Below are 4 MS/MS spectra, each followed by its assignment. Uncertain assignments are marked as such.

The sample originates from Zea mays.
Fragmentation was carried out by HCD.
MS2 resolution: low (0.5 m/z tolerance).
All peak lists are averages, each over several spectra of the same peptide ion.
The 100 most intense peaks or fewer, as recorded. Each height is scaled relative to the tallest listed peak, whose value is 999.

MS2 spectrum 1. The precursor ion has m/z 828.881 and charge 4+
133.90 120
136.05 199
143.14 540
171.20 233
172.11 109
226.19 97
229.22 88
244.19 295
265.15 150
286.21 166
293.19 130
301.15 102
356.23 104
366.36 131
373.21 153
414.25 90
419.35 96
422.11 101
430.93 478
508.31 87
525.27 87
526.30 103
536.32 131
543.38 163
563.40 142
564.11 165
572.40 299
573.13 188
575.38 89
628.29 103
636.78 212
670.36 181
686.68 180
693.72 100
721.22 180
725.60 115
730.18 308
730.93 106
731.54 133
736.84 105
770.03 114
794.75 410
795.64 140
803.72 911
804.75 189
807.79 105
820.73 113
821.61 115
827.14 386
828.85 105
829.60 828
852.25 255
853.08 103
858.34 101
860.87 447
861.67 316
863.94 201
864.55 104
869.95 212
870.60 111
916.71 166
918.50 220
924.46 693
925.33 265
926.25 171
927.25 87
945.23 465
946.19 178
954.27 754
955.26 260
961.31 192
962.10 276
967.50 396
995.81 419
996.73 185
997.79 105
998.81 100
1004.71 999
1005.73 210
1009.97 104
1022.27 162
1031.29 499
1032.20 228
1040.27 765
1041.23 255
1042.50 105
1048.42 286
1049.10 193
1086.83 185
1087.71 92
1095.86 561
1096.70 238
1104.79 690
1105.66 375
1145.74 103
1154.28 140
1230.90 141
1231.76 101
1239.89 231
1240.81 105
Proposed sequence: GLDQEYEGNVEATGEDFSVEPADERRPFR (prob. 0.99)
Peak assignments: 1004.71 y17++; 803.72 y13++; 1040.27 y18++; 954.27 y16++; 924.46 y24+++; 1104.79 y19++; 143.14 a2; 430.93 y6++; 860.87 y14++; 967.50 y25+++; 730.18 y12++; 171.20 b2; 1239.89 y22++; 136.05 Imm-Y; 286.21 b3; 543.38 b5; 1154.28 y20++; 731.54 y5; 419.35 y3; 414.25 b4; 575.38 y4; 525.27 b5-H2O

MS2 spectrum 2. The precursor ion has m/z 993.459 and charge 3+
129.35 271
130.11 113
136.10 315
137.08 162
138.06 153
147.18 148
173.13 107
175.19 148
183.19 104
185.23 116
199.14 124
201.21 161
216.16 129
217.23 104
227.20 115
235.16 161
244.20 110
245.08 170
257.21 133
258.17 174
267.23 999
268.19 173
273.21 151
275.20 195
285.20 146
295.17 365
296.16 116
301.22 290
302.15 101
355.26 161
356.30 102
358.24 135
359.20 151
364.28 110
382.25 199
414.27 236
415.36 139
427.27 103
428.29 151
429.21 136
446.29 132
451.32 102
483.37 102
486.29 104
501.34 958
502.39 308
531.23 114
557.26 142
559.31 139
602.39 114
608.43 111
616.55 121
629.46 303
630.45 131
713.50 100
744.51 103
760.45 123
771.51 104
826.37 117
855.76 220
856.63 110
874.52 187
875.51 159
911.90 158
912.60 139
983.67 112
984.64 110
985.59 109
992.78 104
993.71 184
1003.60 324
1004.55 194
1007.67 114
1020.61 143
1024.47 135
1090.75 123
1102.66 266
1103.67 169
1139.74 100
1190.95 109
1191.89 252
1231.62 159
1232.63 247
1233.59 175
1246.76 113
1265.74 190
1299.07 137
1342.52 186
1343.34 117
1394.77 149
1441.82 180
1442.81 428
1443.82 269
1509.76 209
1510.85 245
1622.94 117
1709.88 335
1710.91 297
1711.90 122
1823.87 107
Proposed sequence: FFSSQ(deam)SNDELISLDEYVENMKPEQK (prob. 0.50) or FFSSQSN(deam)DELISLDEYVENMKPEQK (prob. 0.45)
These differ only in where the modification sits.
Peak assignments for the leading candidate: 267.23 a2; 501.34 y4; 295.17 b2; 1709.88 y14; 1003.60 y8; 136.10 Imm-Y; 502.39 y4 M+1; 629.46 y5; 1710.91 y14 M+1; 1102.66 y9; 1510.85 y12 M+1; 855.76 y14++; 1509.76 y12; 382.25 b3; 275.20 y2; 1004.55 y8 M+1; 1265.74 y10; 874.52 y7; 258.17 y2-NH3; 1103.67 y9 M+1; 911.90 y15++; 1394.77 y11; 147.18 y1; 1299.07 y22++; 257.21 y2-H2O; 630.45 y5 M+1; 760.45 y6; 1090.75 y18++; 1622.94 y13; 364.28 b3-H2O; 483.37 y4-H2O

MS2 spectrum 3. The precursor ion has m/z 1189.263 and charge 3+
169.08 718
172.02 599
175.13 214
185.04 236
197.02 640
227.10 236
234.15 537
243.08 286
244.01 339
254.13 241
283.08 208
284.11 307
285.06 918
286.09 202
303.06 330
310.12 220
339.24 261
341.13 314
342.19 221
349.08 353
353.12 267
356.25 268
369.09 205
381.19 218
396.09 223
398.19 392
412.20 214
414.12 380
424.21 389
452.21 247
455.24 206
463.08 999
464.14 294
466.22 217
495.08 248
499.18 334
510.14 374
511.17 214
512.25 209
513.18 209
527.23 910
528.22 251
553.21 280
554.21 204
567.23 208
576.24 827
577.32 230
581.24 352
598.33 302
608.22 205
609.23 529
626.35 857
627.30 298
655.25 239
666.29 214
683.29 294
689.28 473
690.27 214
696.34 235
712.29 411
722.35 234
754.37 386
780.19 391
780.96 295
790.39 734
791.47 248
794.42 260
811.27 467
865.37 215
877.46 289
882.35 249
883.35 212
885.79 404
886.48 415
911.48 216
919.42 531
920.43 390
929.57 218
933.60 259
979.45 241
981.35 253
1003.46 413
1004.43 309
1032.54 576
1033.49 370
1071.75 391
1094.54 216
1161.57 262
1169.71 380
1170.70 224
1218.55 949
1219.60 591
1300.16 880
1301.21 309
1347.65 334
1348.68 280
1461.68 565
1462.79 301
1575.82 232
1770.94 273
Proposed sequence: GNILEVGPENADQVALSSPVLN(deam)EGELETLLNDSK (prob. 0.55) or GNILEVGPENADQ(deam)VALSSPVLNEGELETLLNDSK (prob. 0.30) or GNILEVGPENADQVALSSPVLNEGELETLLN(deam)DSK (prob. 0.05)
These differ only in where the modification sits.
Peak assignments for the leading candidate: 463.08 y4; 1218.55 y11; 285.06 b3; 527.23 b5; 626.35 b6; 576.24 y5; 790.39 y7; 172.02 b2; 1219.60 y11 M+1; 1032.54 y9; 234.15 y2; 919.42 y8; 609.23 b6-NH3; 689.28 y6; 886.48 y16++; 398.19 b4; 920.43 y8 M+1; 1033.49 y9 M+1; 349.08 y3; 581.24 y10++; 1347.65 y12; 627.30 b6 M+1; 464.14 y4 M+1; 683.29 b7; 1348.68 y12 M+1; 1161.57 y10; 528.22 b5 M+1; 791.47 y7 M+1; 1575.82 y14; 577.32 y5 M+1; 381.19 b4-NH3; 1094.54 b11; 666.29 b7-NH3; 175.13 y3++; 690.27 y6 M+1; 455.24 b9++; 608.22 b6-H2O

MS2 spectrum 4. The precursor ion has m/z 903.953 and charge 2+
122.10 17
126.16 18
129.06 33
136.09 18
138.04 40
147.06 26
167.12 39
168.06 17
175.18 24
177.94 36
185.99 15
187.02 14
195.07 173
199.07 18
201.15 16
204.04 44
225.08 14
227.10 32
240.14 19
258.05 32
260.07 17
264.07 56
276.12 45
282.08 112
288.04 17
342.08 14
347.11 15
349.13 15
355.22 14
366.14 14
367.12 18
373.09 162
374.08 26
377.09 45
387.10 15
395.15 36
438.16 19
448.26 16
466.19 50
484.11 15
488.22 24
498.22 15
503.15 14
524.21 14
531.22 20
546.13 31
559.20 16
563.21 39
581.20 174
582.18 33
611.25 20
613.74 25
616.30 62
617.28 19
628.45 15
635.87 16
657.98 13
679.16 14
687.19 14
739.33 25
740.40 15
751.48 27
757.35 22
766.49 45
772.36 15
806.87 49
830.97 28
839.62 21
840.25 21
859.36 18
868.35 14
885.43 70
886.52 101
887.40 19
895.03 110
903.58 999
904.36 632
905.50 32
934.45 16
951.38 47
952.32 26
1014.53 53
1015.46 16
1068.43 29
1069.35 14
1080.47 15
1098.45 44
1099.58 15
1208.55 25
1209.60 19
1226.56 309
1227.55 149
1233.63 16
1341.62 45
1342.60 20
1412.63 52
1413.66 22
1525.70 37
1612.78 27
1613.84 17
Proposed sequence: GHSLADPDELRKPDEK (prob. 0.99)
Peak assignments: 1226.56 y10; 581.20 b6; 195.07 b2; 373.09 y3-H2O; 1227.55 y10 M+1; 282.08 b3; 895.03 p-H2O++; 885.43 y7; 616.30 y5; 264.07 b3-H2O; 1014.53 y8; 1412.63 y12; 466.19 b5; 806.87 y14++; 377.09 b4-H2O; 766.49 b14++; 276.12 y2; 1341.62 y11; 563.21 b6-H2O; 167.12 a2; 1525.70 y13; 395.15 b4; 129.06 y1-H2O; 582.18 b6 M+1; 258.05 y2-H2O; 830.97 b15++; 1612.78 y14; 147.06 y1; 1208.55 y10-H2O; 613.74 y10++; 488.22 y4; 1413.66 y12 M+1; 1342.60 y11 M+1; 617.28 y5 M+1; 438.16 a5; 367.12 a4; 1613.84 y14 M+1; 448.26 b5-H2O; 1015.46 y8 M+1; 772.36 y6; 868.35 y7-NH3